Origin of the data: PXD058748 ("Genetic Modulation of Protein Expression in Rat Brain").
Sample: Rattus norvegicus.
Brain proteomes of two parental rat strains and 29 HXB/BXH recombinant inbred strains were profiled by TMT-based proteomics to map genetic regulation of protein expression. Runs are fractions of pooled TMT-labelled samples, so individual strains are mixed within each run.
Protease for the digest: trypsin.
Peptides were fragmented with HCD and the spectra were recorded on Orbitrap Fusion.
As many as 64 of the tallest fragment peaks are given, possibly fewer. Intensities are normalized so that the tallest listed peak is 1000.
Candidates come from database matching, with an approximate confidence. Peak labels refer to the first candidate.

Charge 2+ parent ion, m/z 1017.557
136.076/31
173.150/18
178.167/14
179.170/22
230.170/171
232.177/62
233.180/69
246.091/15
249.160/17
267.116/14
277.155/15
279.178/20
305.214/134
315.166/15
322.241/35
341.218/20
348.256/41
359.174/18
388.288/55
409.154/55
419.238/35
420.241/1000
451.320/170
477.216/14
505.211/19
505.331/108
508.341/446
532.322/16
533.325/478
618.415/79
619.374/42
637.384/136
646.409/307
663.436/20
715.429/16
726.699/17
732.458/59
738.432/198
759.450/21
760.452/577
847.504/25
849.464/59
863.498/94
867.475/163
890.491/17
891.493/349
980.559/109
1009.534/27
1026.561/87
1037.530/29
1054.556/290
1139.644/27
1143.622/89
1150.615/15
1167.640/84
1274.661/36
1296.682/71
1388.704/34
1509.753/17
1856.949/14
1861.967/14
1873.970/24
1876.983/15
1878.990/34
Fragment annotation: y1 +K[TMTpro] = 451.320 | y2 +G = 508.341 | y3 +E = 637.384 | y4 +T = 738.432 | y5 +E = 867.475 | y6 +I = 980.559 | y7 +Y = 1143.622 | y8 +M = 1274.661 | y9 +N = 1388.704 | b1 +[TMTpro]-D = 420.241 | b2 +L = 533.325 | b3 +L = 646.409 | b4 +N = 760.452 | b5 +M = 891.493 | b6 +Y = 1054.556 | b7 +I = 1167.640 | b8 +E = 1296.682 | y3-H2O = 619.374 | y5-H2O = 849.464 | b6-NH3 = 1037.530 | b7-NH3 = 1150.615 | b10-NH3 = 1509.753 | a2 = 505.331 | a3 = 618.415 | a4 = 732.458 | a5 = 863.498 | a6 = 1026.561 | a7 = 1139.644 | internal NM = 246.091 | internal YI-CO = 249.160 | internal YI = 277.155 | internal LLN = 341.218 | internal LNM = 359.174 | internal NMY = 409.154 | Y immonium = 136.076 | intact tag = 305.214
Match: [TMTpro]-DLLNMYIETEGK[TMTpro]
Reliability: 0.99
Matched intensity: 86%; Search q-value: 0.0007; Protein: Heat shock protein 105 kDa (Hsph1, Q66HA8); Protein positions: 610-621; Taxon: Rattus norvegicus; Order not shown by the fragments: none